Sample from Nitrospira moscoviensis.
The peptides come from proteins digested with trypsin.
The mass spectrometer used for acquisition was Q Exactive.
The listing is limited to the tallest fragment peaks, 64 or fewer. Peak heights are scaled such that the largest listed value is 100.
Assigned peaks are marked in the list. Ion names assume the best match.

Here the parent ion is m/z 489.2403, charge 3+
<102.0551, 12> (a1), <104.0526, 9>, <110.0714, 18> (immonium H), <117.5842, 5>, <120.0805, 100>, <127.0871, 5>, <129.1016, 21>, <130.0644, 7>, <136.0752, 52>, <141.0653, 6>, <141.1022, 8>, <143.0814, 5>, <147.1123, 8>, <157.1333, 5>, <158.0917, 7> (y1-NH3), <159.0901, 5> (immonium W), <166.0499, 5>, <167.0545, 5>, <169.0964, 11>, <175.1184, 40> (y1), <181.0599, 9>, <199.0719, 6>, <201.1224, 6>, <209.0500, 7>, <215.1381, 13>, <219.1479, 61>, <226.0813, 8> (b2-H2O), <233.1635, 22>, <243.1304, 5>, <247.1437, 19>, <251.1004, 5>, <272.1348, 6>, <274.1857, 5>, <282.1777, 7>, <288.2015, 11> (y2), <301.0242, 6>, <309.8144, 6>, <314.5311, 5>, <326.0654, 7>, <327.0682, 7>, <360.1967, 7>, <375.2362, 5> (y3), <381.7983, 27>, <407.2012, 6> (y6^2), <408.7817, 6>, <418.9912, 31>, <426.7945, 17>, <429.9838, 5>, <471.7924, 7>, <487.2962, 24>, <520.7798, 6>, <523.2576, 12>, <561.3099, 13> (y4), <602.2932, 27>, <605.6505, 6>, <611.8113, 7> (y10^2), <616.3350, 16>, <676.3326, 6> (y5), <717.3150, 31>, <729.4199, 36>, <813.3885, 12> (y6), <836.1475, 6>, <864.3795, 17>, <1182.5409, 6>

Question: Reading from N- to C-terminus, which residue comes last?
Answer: R, that is, arginine.

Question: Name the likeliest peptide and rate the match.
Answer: {"ENPALQHDWSLR": "firm"}